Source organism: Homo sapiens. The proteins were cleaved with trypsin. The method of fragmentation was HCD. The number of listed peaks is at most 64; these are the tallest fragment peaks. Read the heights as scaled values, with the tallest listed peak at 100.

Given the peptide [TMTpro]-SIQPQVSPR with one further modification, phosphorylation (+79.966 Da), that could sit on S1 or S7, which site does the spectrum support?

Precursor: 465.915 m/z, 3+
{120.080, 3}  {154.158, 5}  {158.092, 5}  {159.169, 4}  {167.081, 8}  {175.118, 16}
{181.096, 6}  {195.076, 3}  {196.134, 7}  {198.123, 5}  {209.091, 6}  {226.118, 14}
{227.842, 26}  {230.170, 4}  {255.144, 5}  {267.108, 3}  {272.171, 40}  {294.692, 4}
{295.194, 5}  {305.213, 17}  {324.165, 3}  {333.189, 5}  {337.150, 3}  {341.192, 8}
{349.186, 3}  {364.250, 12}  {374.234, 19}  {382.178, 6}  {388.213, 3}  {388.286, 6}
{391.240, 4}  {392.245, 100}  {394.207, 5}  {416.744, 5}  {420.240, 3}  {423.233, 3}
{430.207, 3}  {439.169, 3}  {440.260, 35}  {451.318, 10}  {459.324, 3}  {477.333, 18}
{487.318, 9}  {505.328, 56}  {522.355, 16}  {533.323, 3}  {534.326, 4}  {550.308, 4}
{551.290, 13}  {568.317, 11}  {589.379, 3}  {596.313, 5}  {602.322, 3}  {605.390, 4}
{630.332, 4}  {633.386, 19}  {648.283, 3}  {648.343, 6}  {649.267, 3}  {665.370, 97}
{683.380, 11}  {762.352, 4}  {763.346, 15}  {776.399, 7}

With the modification at S7, the peptide reads [TMTpro]-SIQPQVS[Phospho]PR. ion(s): b1 at 392.245, b2 at 505.328 and b3 at 633.386 | fits: S7 | does not fit: S1.

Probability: 0.99
What each peak is: 158.092 y1-NH3 | 175.118 y1 | 198.123 internal QP-CO | 226.118 internal QP | 255.144 y2-NH3 | 272.171 y2 | 305.213 whole tag | 333.189 y6-H3PO4++ | 341.192 y3-H3PO4 | 364.250 a1 | 382.178 y6++ | 392.245 b1 | 439.169 y3 | 440.260 y4-H3PO4 | 477.333 a2 | 487.318 b2-H2O | 505.328 b2 | 568.317 y5-H3PO4 | 605.390 a3 | 633.386 b3 | 648.283 y5-H2O | 649.267 y5-NH3 | 665.370 y6-H3PO4 | 763.346 y6